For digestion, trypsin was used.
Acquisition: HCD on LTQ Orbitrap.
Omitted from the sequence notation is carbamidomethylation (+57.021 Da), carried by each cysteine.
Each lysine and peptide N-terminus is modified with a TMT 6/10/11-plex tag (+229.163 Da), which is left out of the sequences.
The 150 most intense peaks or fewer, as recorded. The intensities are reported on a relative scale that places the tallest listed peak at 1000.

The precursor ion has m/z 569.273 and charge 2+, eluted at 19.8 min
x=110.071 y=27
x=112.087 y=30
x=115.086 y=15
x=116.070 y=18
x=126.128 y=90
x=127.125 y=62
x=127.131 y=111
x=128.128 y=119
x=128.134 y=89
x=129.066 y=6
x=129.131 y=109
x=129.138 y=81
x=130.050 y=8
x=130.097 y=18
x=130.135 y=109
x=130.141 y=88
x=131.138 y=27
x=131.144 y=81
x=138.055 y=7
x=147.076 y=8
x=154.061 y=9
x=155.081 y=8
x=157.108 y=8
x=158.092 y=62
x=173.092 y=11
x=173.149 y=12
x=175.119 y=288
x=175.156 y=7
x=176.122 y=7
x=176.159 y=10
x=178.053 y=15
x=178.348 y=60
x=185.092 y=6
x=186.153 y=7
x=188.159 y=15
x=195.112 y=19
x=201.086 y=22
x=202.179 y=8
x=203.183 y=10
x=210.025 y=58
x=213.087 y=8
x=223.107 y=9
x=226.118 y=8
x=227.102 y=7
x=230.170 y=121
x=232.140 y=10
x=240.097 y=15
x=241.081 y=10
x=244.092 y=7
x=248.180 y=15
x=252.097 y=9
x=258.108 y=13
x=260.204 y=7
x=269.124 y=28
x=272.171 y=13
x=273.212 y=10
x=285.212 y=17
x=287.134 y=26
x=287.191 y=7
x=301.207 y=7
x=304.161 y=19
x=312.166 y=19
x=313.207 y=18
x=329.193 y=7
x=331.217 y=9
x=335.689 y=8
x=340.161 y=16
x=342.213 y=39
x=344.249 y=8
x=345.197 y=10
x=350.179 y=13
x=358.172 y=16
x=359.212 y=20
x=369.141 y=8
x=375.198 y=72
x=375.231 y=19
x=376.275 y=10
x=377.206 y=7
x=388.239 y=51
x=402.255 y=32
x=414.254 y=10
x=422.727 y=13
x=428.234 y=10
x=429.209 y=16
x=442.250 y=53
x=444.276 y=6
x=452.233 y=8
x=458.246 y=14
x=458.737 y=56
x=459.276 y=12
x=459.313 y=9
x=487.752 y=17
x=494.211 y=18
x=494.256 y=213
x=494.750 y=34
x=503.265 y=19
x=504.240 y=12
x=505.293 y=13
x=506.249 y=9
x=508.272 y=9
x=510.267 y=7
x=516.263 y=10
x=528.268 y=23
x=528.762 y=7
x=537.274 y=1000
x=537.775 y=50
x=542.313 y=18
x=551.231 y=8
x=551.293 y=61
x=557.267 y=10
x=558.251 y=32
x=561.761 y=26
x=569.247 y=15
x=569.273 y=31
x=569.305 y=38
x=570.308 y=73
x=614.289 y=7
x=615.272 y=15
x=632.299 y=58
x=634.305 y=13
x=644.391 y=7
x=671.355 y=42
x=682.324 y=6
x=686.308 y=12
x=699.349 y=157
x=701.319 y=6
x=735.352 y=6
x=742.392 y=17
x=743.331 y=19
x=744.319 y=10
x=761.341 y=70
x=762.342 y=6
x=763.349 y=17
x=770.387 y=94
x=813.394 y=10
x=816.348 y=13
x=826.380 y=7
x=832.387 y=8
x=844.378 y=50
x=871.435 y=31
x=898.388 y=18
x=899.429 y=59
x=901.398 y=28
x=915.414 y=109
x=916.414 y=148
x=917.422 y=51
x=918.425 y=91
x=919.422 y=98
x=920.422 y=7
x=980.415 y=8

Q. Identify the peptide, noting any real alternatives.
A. M(ox)EQEAER
Match probability: 0.99

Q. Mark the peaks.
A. {"112.087": "immonium R-NH3", "126.128": "reporter", "127.125": "reporter", "127.131": "reporter", "128.128": "reporter", "128.134": "reporter", "129.131": "reporter", "129.138": "reporter", "130.135": "reporter", "130.141": "reporter", "131.138": "reporter", "131.144": "reporter", "157.108": "y1-H2O", "158.092": "y1-NH3", "175.119": "y1", "176.122": "y1 M+1", "230.170": "intact tag", "287.134": "y2-NH3", "304.161": "y2", "358.172": "y3-NH3", "375.198": "y3", "377.206": "b1", "442.250": "b2-CH4SO", "504.240": "y4", "506.249": "b2", "537.274": "parent-CH4SO^2", "537.775": "parent-CH4SO^2 M+1", "569.273": "parent^2", "570.308": "b3-CH4SO", "614.289": "y5-H2O", "615.272": "y5-NH3", "632.299": "y5", "634.305": "b3", "699.349": "b4-CH4SO", "735.352": "a4", "743.331": "y6-H2O", "744.319": "y6-NH3", "761.341": "y6", "762.342": "y6 M+1", "763.349": "b4", "770.387": "b5-CH4SO", "899.429": "b6-CH4SO"}

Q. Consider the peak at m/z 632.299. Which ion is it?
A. The peak at m/z 632.299 is y5: the last 5 residues (QEAER), charge 1+.

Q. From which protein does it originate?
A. RNA-binding protein 25 (RBM25, P49756, Homo sapiens), residues 565 to 571; number of other genes with the same peptide: 1.

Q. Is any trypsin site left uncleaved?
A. No missed cleavages.

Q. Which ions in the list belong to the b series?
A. b1, b2, b3 and b4.